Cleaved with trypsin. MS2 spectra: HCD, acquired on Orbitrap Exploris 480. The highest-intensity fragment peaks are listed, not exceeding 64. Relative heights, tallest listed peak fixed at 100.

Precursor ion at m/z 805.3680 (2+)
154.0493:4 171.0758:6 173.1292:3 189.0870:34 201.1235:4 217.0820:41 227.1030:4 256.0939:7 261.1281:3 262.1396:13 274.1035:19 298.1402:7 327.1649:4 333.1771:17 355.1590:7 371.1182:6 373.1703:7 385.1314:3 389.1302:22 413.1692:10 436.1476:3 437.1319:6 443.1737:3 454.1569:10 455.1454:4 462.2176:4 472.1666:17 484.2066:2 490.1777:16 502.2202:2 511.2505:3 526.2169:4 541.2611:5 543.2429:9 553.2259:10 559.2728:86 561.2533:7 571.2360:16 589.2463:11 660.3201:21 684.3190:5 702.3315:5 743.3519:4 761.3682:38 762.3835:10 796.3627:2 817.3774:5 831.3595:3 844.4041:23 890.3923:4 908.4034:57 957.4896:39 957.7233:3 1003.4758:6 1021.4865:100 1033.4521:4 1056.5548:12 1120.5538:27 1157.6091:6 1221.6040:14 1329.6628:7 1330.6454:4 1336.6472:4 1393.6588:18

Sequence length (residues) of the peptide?
15 residues long.

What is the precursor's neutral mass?
Subtract 1.00728 from the m/z and multiply the result by 2: 1608.721 Da.

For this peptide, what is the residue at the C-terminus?
Lysine, written K.

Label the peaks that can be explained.
262.1396 (y(2)) | 333.1771 (y(3)) | 462.2176 (y(4)) | 559.2728 (y(5)) | 660.3201 (y(6)) | 761.3682 (y(7)) | 908.4034 (y(8)) | 1021.4865 (y(9)) | 511.2505 (y(9)^2+) | 1120.5538 (y(10)) | 1221.6040 (y(11)) | 1393.6588 (y(13)) | 217.0820 (b(2)) | 274.1035 (b(3)) | 389.1302 (b(4)) | 490.1777 (b(5)) | 589.2463 (b(6)) | 702.3315 (b(7)) | 541.2611 (y(5)-H2O) | 743.3519 (y(7)-H2O) | 844.4041 (y(8)-CH4SO) | 890.3923 (y(8)-H2O) | 957.4896 (y(9)-CH4SO) | 1003.4758 (y(9)-H2O) | 1056.5548 (y(10)-CH4SO) | 1157.6091 (y(11)-CH4SO) | 1329.6628 (y(13)-CH4SO) | 256.0939 (b(3)-H2O) | 371.1182 (b(4)-H2O) | 472.1666 (b(5)-H2O) | 571.2360 (b(6)-H2O) | 684.3190 (b(7)-H2O) | 831.3595 (b(8)-H2O) | 1033.4521 (b(10)-H2O) | 189.0870 (a(2)) | 561.2533 (a(6)) | 796.3627 (parent-H2O^2+) | 173.1292 (int(TV-CO)) | 201.1235 (int(TV)) | 227.1030 (int(PE)) | 261.1281 (int(LM(+15.99))) | 298.1402 (int(PEA)) | 373.1703 (int(GDTV)) | 413.1692 (int(PEAD))

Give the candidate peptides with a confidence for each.
SEGDTVLM(+15.99)TTPEADK
Chance of being right: 0.99